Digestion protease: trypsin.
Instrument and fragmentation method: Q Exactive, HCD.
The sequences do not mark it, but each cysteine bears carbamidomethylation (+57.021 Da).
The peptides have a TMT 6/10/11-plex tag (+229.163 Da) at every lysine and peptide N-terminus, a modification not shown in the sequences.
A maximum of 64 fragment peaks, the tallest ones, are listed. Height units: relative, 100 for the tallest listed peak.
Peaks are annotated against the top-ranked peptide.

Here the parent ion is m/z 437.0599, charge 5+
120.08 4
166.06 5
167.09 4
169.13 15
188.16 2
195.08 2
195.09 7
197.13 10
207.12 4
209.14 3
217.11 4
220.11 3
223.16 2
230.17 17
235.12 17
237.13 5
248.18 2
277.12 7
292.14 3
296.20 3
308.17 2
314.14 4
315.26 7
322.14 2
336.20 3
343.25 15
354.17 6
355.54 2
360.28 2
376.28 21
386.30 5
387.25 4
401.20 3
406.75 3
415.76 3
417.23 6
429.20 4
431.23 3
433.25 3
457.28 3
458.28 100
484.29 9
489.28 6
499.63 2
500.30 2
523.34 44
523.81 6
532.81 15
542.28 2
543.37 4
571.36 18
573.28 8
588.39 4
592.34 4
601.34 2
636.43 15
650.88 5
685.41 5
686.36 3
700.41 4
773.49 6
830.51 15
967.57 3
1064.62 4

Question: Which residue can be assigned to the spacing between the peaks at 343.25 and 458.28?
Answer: The peaks are 115.03 apart, matching aspartate (D) with residue mass 115.03.

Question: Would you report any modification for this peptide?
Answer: Nope.

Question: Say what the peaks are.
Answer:
y1 +K 376.28
y2 +F 523.34
y3 +I 636.43
y4 +H 773.49
y4²⁺ 387.25
y5 +G 830.51
y5²⁺ 415.76
y6 +H 967.57
y6²⁺ 484.29
y7 +P 1064.62
y7²⁺ 532.81
y7³⁺ 355.54
y8²⁺ +H 601.34
y9²⁺ +V 650.88
y10²⁺ +V 700.41
y11³⁺ +P 499.63
b1 +L 343.25
b2 +D 458.28
b3 +I 571.36
b4 +N 685.41
a1 315.26
a3 543.37
internal HG-CO 167.09
internal PV-CO 169.13
internal HG 195.09
internal PV 197.13
internal HP-CO 207.12
internal VH-CO 209.14
internal HP 235.12
internal VH 237.13
internal PHG 292.14
internal PVV 296.20
internal GHI 308.17
internal VVH 336.20
internal HPHG 429.20
internal PVVH 433.25
internal PHGHI 542.28
imm. F 120.08
cleaved tag 230.17

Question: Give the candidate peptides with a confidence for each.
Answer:
1. LDINPVVHPHGHIFK | 99%

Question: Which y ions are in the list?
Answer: y1, y2, y3, y4, y5, y6, y7, y8, y9, y10 and y11.

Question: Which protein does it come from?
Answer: Tubulin--tyrosine ligase-like protein 12 (TTLL12, Q14166), residues 292 to 306.

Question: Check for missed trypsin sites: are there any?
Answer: Missed cleavages: none.

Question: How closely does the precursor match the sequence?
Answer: m/z (calc) = 437.0598; error = +0.3 ppm.